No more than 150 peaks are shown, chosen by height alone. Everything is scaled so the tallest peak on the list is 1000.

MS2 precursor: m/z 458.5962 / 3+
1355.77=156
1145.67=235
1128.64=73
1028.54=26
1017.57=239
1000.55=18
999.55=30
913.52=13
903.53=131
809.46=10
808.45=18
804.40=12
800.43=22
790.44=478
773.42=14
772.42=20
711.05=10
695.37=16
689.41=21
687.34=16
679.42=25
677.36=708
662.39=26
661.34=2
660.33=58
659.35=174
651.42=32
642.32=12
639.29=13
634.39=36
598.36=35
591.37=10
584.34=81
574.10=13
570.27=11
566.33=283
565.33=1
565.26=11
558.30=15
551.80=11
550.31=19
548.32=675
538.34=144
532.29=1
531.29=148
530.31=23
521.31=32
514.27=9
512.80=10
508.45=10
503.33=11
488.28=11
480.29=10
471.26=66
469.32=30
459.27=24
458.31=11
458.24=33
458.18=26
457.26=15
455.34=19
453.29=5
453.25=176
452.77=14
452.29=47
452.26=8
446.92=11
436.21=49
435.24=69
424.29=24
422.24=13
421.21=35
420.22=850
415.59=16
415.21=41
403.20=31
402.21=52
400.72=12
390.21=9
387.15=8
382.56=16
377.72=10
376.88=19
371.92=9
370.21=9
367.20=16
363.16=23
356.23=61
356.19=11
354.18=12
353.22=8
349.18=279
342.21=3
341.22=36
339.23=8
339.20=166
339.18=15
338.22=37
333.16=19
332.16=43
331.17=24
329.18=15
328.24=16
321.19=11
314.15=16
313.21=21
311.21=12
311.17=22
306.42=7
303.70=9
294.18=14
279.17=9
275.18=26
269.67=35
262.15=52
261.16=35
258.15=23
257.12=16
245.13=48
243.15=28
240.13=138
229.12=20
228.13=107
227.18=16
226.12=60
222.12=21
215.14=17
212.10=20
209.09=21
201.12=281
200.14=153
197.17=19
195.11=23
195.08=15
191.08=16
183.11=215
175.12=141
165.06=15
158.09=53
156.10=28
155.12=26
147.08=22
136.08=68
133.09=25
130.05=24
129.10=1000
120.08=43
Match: EVKNILEKASSR
Conf.: almost certain
Runners-up: none in contention
Modified residues: none | Molecular formula: C58H104N18O20 | Monoisotopic mass: 1372.7674 Da | Precursor error: -0.5 ppm | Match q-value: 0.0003
Ion assignments: 420.22 -> y4 | 677.36 -> y6 | 548.32 -> y5 | 790.44 -> y7 | 566.33 -> b5-H2O | 201.12 -> a2 | 349.18 -> y3 | 1017.57 -> y9 | 1145.67 -> y10 | 453.25 -> b4-H2O | 659.35 -> y6-H2O | 339.20 -> b3-H2O | 200.14 -> int KA | 531.29 -> y5-NH3 | 175.12 -> y1 | 240.13 -> int EK-H2O | 903.53 -> y8 | 228.13 -> int NI | 584.34 -> b5 | 1128.64 -> y10-NH3 | 471.26 -> b4 | 356.23 -> int KNI | 660.33 -> y6-NH3 | 158.09 -> y1-NH3 | 402.21 -> y4-H2O | 262.15 -> y2 | 245.13 -> y2-NH3 | 332.16 -> y3-NH3 | 341.22 -> int NIL | 403.20 -> y4-NH3 | 469.32 -> int KNIL | 243.15 -> int KN | 679.42 -> b6-H2O | 331.17 -> y3-H2O | 530.31 -> y5-H2O | 258.15 -> int EK | 311.17 -> int EKA-H2O | 229.12 -> b2 | 808.45 -> b7-H2O | 227.18 -> int IL | 415.59 -> y11+++ | 382.56 -> y10+++ | 339.18 -> y6++ | 329.18 -> int EKA | 809.46 -> b7-H2O iso1 | 342.21 -> int VKN | 661.34 -> y6-NH3 iso1 | 532.29 -> y5-NH3 iso1

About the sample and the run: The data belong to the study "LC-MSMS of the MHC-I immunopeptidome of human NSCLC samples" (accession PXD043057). The sample was prepared from Homo sapiens. Which protease was used? None; the peptides were measured undigested. The experiment used orbitrap as its mass spectrometer.